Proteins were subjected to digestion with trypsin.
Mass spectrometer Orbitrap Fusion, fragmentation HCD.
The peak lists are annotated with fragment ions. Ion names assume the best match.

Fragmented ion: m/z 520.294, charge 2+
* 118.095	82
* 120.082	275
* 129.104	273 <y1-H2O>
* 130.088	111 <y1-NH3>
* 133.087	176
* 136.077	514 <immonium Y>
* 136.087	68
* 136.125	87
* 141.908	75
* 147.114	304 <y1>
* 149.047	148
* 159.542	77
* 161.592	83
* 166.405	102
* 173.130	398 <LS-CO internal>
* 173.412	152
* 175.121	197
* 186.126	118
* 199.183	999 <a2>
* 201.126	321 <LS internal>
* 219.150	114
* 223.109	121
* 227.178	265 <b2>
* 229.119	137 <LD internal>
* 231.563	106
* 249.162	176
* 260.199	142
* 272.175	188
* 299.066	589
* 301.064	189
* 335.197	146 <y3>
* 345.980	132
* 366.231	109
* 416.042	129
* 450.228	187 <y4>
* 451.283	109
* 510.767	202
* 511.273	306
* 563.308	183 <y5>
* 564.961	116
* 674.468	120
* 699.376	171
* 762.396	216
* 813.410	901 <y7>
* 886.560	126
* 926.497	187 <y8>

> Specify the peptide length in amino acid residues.
Number of residues: 9.

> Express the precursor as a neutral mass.
Applying (m/z − 1.00728) × 2 yields 1038.573 Da.

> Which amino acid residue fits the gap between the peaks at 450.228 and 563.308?
Gap of 113.080 observed, consistent with residue mass 113.084 for leucine or isoleucine (L/I).

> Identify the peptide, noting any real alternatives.
LLSYLDTSK
Confidence: firm
Alternatives: -